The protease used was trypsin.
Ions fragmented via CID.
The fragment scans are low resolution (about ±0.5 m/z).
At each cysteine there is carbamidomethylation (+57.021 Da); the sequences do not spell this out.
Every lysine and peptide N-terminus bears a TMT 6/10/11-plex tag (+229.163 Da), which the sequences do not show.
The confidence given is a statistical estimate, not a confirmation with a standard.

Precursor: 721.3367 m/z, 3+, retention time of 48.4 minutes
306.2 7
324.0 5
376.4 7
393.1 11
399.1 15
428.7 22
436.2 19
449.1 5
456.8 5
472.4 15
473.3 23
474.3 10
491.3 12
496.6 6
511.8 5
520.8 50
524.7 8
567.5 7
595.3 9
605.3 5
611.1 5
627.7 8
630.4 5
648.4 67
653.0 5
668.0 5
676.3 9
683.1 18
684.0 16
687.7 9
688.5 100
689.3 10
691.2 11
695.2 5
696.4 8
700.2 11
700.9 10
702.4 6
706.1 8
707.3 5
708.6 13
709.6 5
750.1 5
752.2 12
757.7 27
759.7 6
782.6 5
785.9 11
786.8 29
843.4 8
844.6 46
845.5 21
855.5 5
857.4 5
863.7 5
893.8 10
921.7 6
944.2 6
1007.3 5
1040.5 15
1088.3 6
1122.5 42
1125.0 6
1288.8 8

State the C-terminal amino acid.
Arginine, written R.

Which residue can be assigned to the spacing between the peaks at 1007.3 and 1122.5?
The gap equals 115.2 and corresponds to aspartate (D), which has a residue mass of 115.0.

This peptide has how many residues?
Its length is 16 residues.

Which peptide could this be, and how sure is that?
YMAEPWDPSHAPDNFR
Confidence: 99%

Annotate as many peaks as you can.
393.1 (b1), 428.7 (y7^2+), 436.2 (y3), 472.4 (y8^2+), 511.8 (y9-H2O^2+), 520.8 (y9^2+), 595.3 (b3), 630.4 (y5-H2O), 648.4 (y5), 696.4 (a4), 702.4 (y6-NH3), 757.7 (b11^2+), 1007.3 (b6), 1040.5 (y9), 1122.5 (b7)

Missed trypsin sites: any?
There are none.

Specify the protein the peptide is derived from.
Solute carrier family 12 member 4 (Slc12a4, Q9JIS8, Mus musculus), residues 989 to 1004.

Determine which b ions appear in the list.
b1, b3, b6, b7 and b11.